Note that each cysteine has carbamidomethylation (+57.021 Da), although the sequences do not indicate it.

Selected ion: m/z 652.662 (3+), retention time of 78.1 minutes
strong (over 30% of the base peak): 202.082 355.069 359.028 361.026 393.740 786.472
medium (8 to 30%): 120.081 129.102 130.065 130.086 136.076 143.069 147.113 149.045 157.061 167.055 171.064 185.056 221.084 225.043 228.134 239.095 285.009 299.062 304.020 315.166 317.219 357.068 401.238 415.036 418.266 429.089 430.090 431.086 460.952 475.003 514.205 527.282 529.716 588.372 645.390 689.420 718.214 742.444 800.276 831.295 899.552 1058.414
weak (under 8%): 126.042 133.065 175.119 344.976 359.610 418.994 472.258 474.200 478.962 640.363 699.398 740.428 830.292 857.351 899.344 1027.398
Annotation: 147.113 = y1, 317.219 = y3, 418.266 = y4, 588.372 = y6, 689.420 = y7, 786.472 = y8, 393.740 = y8^2+, 899.552 = y9, 202.082 = b2, 315.166 = b3, 830.292 = b7, 129.102 = y1-H2O, 130.086 = y1-NH3, 401.238 = y4-NH3, 185.056 = b2-NH3, 527.282 = internal PTGLTG, 136.076 = immonium Y
Sequence: SNLAYDIVQLPTGLTGIK, carrying an iron(III) ion in place of three protons (+52.911 Da) at an undetermined site (90%)
Protein's organism: Homo sapiens
Observed mass: 1954.964 Da

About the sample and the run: The sample derives from Homo sapiens. Proteolysis was carried out with trypsin. MS/MS on Q Exactive HF, fragmentation by HCD.